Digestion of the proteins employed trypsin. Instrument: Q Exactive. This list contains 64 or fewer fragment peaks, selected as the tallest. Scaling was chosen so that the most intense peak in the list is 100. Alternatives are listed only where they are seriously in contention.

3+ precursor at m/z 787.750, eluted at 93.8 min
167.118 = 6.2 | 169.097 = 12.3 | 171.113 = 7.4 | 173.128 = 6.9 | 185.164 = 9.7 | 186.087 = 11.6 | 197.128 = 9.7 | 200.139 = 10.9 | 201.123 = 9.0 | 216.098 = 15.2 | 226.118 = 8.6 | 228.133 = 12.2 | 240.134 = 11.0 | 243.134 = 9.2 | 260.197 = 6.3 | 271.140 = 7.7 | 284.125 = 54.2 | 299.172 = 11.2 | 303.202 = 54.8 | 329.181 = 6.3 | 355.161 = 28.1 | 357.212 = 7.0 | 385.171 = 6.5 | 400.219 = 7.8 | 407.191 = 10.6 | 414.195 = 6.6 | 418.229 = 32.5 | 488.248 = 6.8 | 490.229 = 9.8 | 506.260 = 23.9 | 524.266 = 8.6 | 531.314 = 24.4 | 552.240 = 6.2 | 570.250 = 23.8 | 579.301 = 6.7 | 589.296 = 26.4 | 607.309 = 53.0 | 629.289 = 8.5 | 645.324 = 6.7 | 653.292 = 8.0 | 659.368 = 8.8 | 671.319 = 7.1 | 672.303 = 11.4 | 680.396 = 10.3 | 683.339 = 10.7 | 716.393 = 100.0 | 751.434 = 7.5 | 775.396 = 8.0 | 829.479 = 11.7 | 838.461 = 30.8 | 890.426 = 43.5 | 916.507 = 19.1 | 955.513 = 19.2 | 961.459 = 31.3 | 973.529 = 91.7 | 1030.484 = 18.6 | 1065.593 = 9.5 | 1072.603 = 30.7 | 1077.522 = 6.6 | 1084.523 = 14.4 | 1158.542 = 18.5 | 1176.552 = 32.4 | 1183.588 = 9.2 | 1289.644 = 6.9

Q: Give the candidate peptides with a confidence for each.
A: KYDVTPADASQLVGSLGQIDGVK (99%)

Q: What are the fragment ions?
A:
  716.393 y7
  973.529 y10
  303.202 y3
  284.125 internal PAD
  607.309 b5
  890.426 b8
  418.229 y4
  1176.552 b11
  961.459 b9
  1072.603 y11
  355.161 internal PADA
  589.296 b5-18
  531.314 y5
  506.260 b4
  570.250 internal PADASQ
  955.513 y10-18
  916.507 y9
  1030.484 b10-18
  1158.542 b11-18
  216.098 internal SQ
  169.097 internal PA
  829.479 y8
  186.087 internal GQ
  299.172 internal LGQ
  407.191 b3
  201.123 internal VT
  659.368 y6
  775.396 b7
  400.219 y4-18
  171.113 internal LG
  357.212 internal LVGS
  173.128 internal VT-28
  1289.644 b12
  488.248 b4-18
  645.324 b12^2
  414.195 internal GQID
  385.171 internal TPAD
  329.181 internal SQL